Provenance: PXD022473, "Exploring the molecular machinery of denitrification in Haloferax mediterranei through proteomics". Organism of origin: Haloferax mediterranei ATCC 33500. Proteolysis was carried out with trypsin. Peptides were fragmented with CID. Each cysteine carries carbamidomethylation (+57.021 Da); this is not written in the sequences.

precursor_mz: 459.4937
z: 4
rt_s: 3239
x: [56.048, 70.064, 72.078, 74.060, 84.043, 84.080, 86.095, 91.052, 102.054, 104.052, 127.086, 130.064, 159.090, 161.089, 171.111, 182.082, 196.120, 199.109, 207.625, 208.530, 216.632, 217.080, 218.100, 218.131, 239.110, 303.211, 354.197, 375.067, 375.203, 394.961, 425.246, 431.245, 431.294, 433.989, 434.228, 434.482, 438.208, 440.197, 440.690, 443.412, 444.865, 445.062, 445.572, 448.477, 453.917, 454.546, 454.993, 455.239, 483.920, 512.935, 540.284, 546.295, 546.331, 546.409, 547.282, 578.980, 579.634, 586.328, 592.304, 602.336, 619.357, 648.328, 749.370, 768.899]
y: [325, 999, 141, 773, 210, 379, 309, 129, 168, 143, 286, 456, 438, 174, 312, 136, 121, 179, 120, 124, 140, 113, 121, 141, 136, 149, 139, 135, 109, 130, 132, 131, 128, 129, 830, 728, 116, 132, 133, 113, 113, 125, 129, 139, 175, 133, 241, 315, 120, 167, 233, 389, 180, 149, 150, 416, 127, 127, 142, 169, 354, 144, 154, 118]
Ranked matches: {"TPTSIRPFWTSEEKR": "85%"}
Mods: none | Molecular formula: C82H127N23O25 | Calculated monoisotopic mass: 1833.9373 Da | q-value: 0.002 | Measured neutral mass: 1833.946 Da
Identified fragments: [(70.064, "imm P"), (434.228, "y14++++"), (74.060, "a1+"), (434.482, "y14++++ M+1"), (159.090, "imm W"), (546.295, "y13+++"), (84.080, "imm K-NH3"), (455.239, "prec-NH3++++"), (171.111, "a2+"), (86.095, "imm L/I"), (454.993, "prec-H2O++++"), (84.043, "imm E-H2O"), (199.109, "b2+"), (102.054, "imm E"), (749.370, "y6+"), (303.211, "y2+"), (648.328, "y5+"), (216.632, "y3++"), (207.625, "y3-H2O++")]